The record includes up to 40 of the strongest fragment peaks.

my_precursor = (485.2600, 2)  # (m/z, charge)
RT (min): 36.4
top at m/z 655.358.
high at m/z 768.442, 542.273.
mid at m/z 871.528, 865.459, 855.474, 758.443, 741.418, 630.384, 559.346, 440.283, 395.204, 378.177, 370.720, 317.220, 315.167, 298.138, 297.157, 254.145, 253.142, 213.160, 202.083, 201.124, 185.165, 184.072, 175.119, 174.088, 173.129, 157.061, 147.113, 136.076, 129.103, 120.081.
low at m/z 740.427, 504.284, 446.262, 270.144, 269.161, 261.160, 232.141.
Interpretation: NSILFYGR [0.99]
Formula: C45H68N12O12; Theoretical neutral mass: 968.5080 Da; Bond coverage: 7 of 7; Neutral mass: 968.505 Da; Order not fixed by the main ion series: none
Assignments: 175.119 [y_1 +R] | 232.141 [y_2 +G] | 395.204 [y_3 +Y] | 542.273 [y_4 +F] | 655.358 [y_5 +L] | 768.442 [y_6 +I] | 855.474 [y_7 +S] | 202.083 [b_2 +NS] | 315.167 [b_3 +I] | 378.177 [y_3-NH3] | 184.072 [b_2-H2O] | 297.157 [b_3-H2O] | 298.138 [b_3-NH3] | 174.088 [a_2] | 173.129 [SI-CO internal] | 201.124 [SI internal] | 261.160 [LF internal] | 120.081 [imm. F] | 136.076 [imm. Y]

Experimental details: The biological material was derived from Homo sapiens. Fragmented using HCD.